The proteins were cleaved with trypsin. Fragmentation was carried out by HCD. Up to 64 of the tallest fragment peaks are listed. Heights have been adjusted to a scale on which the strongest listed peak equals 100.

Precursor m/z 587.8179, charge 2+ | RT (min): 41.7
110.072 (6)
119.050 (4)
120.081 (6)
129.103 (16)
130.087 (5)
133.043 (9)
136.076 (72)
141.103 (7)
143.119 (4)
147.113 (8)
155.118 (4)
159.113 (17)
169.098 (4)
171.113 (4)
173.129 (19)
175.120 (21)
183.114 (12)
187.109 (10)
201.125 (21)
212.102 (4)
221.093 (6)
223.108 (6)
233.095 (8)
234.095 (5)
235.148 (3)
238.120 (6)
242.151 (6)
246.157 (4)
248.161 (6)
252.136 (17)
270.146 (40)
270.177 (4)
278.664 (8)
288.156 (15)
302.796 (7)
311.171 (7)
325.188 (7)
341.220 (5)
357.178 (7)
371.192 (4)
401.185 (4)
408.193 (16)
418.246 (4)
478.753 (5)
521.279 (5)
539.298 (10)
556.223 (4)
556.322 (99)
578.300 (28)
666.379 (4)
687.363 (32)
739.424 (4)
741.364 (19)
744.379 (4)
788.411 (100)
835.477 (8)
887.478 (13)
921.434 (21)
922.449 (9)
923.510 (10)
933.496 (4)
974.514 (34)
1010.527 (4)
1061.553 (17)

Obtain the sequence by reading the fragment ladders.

The 2+ precursor ion, m/z 587.8179, has neutral mass 1173.621 Da.

y ladder, starting at 19.018 for water plus a proton, read from the C-terminus:
y1 175.120: +156.102 = R
y2 246.157: +71.037 = A
y 556.322: +310.165 = residues not identified by this step
y 687.363: +131.041 = M
y 788.411: +101.048 = T
y 887.478: +99.067 = V
y 974.514: +87.036 = S
y 1061.553: +87.039 = S
From the final y ion to the full peptide (MH+): 113.08 = L/I

Take a proton (1.007) as the start and read the b series from the N-terminus:
b2 201.125: +200.118 = maybe L/I + S, or T + V; order not shown
b3 288.156: +87.031 = S

These steps get as far as LSSVTM[310.165 Da]AR, leaving the gaps open. Any L could be I.

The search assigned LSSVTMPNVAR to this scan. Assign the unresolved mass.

PNV accounts for the 310.165 gap (calc. 310.164).
Total: 1173.618 Da calculated, 1173.621 Da from the precursor.

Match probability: 0.99
Assignments: 175.120 = y1, 246.157 = y2, 556.322 = y5, 278.664 = y5 2+, 687.363 = y6, 788.411 = y7, 887.478 = y8, 974.514 = y9, 1061.553 = y10, 201.125 = b2, 288.156 = b3, 539.298 = y5-NH3, 478.753 = y9-H2O 2+, 183.114 = b2-H2O, 270.146 = b3-H2O, 173.129 = a2, 143.119 = VA-CO internal, 159.113 = SV-CO internal, 169.098 = SV-H2O internal, 171.113 = VA internal, 187.109 = SV internal, 212.102 = PN internal, 233.095 = TM internal, 311.171 = PNV internal